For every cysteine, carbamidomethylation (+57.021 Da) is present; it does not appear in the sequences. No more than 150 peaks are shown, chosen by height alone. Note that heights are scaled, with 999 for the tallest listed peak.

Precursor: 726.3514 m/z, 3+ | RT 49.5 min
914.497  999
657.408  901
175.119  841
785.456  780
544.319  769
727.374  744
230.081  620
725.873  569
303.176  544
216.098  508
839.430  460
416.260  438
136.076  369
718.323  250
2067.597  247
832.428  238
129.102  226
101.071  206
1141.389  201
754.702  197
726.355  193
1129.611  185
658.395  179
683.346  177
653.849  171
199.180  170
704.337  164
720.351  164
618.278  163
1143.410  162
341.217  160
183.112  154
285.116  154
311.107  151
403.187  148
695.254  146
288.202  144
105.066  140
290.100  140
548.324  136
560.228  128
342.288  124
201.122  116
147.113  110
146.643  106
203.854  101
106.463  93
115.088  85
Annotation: 914.497 [y7+]; 657.408 [y5+]; 175.119 [y1+]; 785.456 [y6+]; 544.319 [y4+]; 303.176 [y2+]; 216.098 [internal SQ]; 416.260 [y3+]; 101.071 [immonium Q]; 726.355 [prec+++]; 1129.611 [y9+]; 720.351 [prec-H2O+++]; 618.278 [b6+]; 183.112 [internal SL-H2O]; 403.187 [b4+]; 290.100 [b3+]; 201.122 [internal SL]
Leading candidate: SN[Deamidated]SLSQSQSQSQEQLQLQR (strong, 95%)
Mass error: -1.5 ppm
Bond coverage: 11 of 18
Protein match: Accessory gland protein Acp36DE (Acp36DE, Q9V3R1)
Location: 529-547
Organism: Drosophila melanogaster
Residues the ladder does not order: S1-S3, S5-Q6, S7-Q10, S11-Q12

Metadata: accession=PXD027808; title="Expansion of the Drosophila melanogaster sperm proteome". The sample is from Drosophila melanogaster. Sample conditions: strain: w1118; material: sperm from seminal vesicles; time: 7 days old; medium: cornmeal medium. Proteins were digested with trypsin. Analysis was carried out on Q Exactive.